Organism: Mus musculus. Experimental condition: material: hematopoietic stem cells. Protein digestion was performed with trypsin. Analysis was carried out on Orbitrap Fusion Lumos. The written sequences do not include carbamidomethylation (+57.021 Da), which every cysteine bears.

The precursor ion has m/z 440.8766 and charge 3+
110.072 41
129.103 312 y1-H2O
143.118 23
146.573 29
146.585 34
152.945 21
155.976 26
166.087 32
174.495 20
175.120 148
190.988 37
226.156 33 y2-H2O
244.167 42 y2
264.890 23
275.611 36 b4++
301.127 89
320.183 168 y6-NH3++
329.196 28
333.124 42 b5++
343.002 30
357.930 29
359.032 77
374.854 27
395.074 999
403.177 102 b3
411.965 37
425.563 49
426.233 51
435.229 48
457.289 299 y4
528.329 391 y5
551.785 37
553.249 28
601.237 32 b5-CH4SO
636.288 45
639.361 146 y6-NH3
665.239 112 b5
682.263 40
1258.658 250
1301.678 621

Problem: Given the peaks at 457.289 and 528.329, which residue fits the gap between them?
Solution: Gap of 71.040 observed, consistent with residue mass 71.037 for alanine (A).

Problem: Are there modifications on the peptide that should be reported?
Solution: Yes, it bears oxidation on M4.

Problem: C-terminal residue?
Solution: Residue: lysine (K).

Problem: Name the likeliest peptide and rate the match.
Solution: KCNM[+15.9949]DQAGRPK (99%)

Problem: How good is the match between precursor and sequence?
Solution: Against the calculated m/z of 440.8764, the error is +0.4 ppm.

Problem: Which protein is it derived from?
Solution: DNA replication licensing factor MCM5 (Mcm5, P49718), residues 196 to 206.